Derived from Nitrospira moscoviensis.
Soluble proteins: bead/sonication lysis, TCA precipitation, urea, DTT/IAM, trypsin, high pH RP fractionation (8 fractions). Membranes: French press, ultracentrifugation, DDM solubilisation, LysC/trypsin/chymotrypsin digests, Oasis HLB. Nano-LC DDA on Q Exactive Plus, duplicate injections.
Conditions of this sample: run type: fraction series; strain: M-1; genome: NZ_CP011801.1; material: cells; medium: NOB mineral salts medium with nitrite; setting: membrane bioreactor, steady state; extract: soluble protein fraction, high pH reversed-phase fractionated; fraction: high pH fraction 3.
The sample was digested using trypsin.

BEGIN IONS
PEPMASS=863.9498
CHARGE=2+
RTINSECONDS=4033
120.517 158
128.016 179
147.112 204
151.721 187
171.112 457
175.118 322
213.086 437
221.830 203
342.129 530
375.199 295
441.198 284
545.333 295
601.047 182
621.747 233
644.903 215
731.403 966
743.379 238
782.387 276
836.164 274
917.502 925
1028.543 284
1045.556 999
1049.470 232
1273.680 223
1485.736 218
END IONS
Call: LGAPDEVQSVGESVIAR - 99%
Chemical formula: C73H123N21O27
Mass error: -2.7 ppm
Explained intensity: 70%
Cleavages seen: 8 of 16
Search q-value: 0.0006
From protein: Lipoprotein (NITMOv2_0245, A0A0K2G740)
Residues: 59-75
Residues whose order the peaks leave open: L1-G2, P4-D5, E6-V7, S9-V10, G11-E12, S13-A16
Identified fragments: 171.112 b2, 175.118 y1, 213.086 internal PD, 342.129 internal PDE, 441.198 internal PDEV, 545.333 y5, 731.403 y7, 743.379 y14^2+, 917.502 y9, 1028.543 y10-NH3, 1045.556 y10, 1273.680 y12, 1485.736 y14